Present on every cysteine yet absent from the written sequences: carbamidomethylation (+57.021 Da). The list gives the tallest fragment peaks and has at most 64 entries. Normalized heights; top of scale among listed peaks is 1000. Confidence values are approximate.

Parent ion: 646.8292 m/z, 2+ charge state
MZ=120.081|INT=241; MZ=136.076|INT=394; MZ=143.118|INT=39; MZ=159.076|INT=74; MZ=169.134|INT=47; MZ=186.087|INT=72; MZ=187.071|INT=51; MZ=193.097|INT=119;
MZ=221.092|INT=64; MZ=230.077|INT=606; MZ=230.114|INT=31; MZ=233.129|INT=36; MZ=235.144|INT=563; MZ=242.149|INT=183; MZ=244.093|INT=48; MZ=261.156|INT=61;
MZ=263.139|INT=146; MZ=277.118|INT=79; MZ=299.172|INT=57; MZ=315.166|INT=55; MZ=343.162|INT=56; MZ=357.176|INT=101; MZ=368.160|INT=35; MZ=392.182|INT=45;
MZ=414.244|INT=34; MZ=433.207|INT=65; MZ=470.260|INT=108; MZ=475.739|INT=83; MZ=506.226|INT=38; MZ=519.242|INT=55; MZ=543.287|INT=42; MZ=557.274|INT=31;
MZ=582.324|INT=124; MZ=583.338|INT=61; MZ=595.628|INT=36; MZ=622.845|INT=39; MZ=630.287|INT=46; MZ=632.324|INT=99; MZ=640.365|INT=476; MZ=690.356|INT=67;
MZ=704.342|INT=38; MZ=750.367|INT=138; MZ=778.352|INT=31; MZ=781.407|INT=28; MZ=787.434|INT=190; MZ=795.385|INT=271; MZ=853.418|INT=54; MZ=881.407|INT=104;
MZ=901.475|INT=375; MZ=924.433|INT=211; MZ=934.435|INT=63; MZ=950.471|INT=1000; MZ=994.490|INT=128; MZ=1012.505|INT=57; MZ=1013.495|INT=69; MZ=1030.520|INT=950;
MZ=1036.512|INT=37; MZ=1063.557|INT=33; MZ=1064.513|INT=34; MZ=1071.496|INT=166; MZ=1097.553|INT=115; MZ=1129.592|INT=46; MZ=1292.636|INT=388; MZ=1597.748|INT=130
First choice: YVENFGLIDGR[Label:13C(6)15N(4)]
How sure: high, 99%
PTMs: a heavy SILAC label on R11
Monoisotopic mass: 1291.6436 Da
Explained intensity: 45%
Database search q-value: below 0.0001
Protein: Signal peptidase complex subunit 2 (SPCS2, Q15005)
Residues: 74-84
Species: Homo sapiens
Precursor neutral mass: 1291.644 Da
Order not fixed by the main ion series: G10-R11
Identified fragments: 120.08 imm(F) | 136.08 imm(Y) | 235.14 a2 | 242.15 y2 | 244.09 internal EN | 263.14 b2 | 343.16 internal VEN | 357.18 y3 | 392.18 b3 | 470.26 y4 | 506.23 b4 | 583.34 y5 | 640.37 y6 | 787.43 y7 | 901.48 y8 | 1012.51 y9-18 | 1013.50 y9-17 | 1030.52 y9 | 1129.59 y10

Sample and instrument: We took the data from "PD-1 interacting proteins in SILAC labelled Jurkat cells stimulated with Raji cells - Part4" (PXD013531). Source species: Homo sapiens. The sample: strain: Jurkat T cells with heavy-labelled Raji B cells; material: PD-1-OST affinity-purified complexes from cell lysate; extract: Strep-Tactin affinity purification. The proteins were cleaved with trypsin. The data come from Orbitrap Fusion Lumos. The software merged each recognised isotope cluster into one peak at charge 1.